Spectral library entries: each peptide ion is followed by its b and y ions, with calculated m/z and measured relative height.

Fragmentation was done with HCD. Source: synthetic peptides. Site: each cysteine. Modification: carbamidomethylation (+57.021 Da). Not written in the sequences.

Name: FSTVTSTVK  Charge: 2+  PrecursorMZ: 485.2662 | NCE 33
147.113 61 y1
235.108 28 b2
246.181 19 y2
347.229 20 y3
434.261 30 y4
535.309 100 y5
634.377 45 y6
735.425 84 y7
822.457 75 y8

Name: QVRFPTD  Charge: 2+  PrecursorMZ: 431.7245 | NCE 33
134.045 80 y1
228.134 4 b2
235.092 16 y2
266.156 12 b4^2+
314.682 24 b5^2+
332.145 40 y3
365.206 40 b6^2+
384.235 44 b3
479.214 8 y4
531.304 100 b4
635.315 100 y5
729.404 12 b6
734.383 44 y6

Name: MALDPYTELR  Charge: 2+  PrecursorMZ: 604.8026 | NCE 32
175.119 6 y1
203.085 46 b2
288.203 7 y2
316.169 9 b3
389.708 20 y6^2+
417.246 2 y3
431.196 9 b4
447.222 2 y7^2+
518.293 6 y4
681.357 6 y5
778.409 100 y6
893.436 23 y7
1006.520 14 y8
1077.557 7 y9

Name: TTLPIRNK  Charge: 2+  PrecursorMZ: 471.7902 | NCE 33
147.113 11 y1
203.103 19 b2
261.156 1 y2
314.200 26 y5^2+
370.742 7 y6^2+
417.257 4 y3
530.341 6 y4
627.394 100 y5
740.478 22 y6
841.525 2 y7

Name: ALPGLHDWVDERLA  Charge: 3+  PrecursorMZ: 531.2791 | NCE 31
185.128 20 b2
302.158 2 y5^2+
359.240 9 y3
488.283 16 y4
502.246 2 y8^2+
570.775 19 y9^2+
603.310 37 y5
627.317 4 y10^2+
655.828 11 y11^2+
695.349 6 b12^2+
702.378 12 y6
704.354 100 y12^2+
888.457 9 y7
890.452 1 b8
1003.484 10 y8
1140.543 2 y9

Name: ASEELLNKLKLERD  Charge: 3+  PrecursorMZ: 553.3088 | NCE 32
134.045 23 y1
159.076 33 b2
288.119 4 b3
290.146 7 y2
417.162 8 b4
419.188 12 y3
451.277 11 y7^2+
508.298 25 y8^2+
532.273 54 y4
564.840 64 y9^2+
621.382 68 y10^2+
660.367 31 y5
685.904 100 y11^2+
750.425 85 y12^2+
773.452 27 y6
793.941 70 y13^2+
901.547 7 y7
998.552 5 b9
1015.589 14 y8

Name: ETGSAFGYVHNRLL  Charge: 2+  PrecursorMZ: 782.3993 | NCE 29
231.098 9 b2
245.186 1 y2
288.119 4 b3
375.151 6 b4
401.287 12 y3
446.188 11 b5
457.764 2 y7^2+
486.275 12 y8^2+
515.330 38 y4
559.809 27 y9^2+
593.257 6 b6
595.327 14 y10^2+
638.844 14 y11^2+
650.278 4 b7
652.389 80 y5
660.310 22 b12^2+
667.354 35 y12^2+
716.852 20 b13^2+
717.878 20 y13^2+
751.457 50 y6
813.341 5 b8
912.410 4 b9
914.521 21 y7
971.542 100 y8
1049.469 8 b10
1118.611 63 y9
1163.512 2 b11
1189.648 20 y10
1276.680 7 y11
1333.701 17 y12

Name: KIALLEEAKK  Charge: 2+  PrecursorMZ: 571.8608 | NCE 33
147.113 17 y1
242.186 11 b2
275.208 14 y2
313.223 6 b3
346.245 17 y3
426.307 5 b4
475.287 12 y4
507.813 3 y9^2+
539.392 5 b5
604.330 17 y5
668.434 3 b6
717.414 26 y6
797.477 5 b7
830.498 21 y7
868.514 8 b8
901.535 100 y8
996.609 5 b9
1014.619 32 y9

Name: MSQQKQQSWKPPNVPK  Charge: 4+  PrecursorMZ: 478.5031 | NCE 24
147.113 2 y1
219.080 5 b2
244.166 7 y2
326.195 4 y6^2+
430.208 1 b7^2+
479.605 5 y12^3+
483.282 2 y8^2+
522.291 6 y13^3+
526.798 6 y9^2+
564.978 17 y14^3+
590.827 4 y10^2+
593.988 100 y15^3+
603.292 2 b5
651.382 10 y6
718.904 2 y12^2+
782.933 2 y13^2+
834.420 1 b14^2+

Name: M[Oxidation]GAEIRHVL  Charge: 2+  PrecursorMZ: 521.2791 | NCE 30
132.102 23 y1
205.064 42 b2
231.170 23 y2
276.101 27 b3
368.229 8 y3
405.144 19 b4
406.198 100 b7^2+
419.251 12 y7^2+
447.761 8 y8^2+
455.732 79 b8^2+
524.330 25 y4
637.414 41 y5
674.329 19 b6
766.457 60 y6
811.388 83 b7
837.494 27 y7
894.516 35 y8

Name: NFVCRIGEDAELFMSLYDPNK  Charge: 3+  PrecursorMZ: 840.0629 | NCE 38
147.113 9 y1
261.156 23 y2
262.119 20 b2
358.208 100 y3
361.187 10 b3
473.235 18 y4
521.218 1 b4
546.251 2 b9^2+
581.769 4 b10^2+
636.299 15 y5
646.290 5 b11^2+
677.319 7 b5
749.383 10 y6
790.403 5 b6
836.415 25 y7
847.424 4 b7
967.455 16 y8
976.467 7 b8
1091.494 19 b9
1114.524 11 y9
1162.531 7 b10
1291.574 28 b11
1404.658 8 b12

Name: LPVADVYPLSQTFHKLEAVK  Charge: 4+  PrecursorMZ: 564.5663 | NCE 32
147.113 20 y1
211.144 16 b2
246.181 10 y2
310.213 6 b3
317.218 9 y3
381.250 2 b4
446.261 4 y4
496.277 29 b5
499.952 48 y13^3+
536.811 5 y9^2+
559.345 2 y5
595.345 60 b6
600.840 6 y10^2+
644.356 68 y11^2+
687.440 5 y6
700.898 33 y12^2+
749.425 100 y13^2+
758.408 27 b7
824.499 8 y7
971.567 3 y8
1072.615 2 y9
1200.674 2 y10
1287.706 4 y11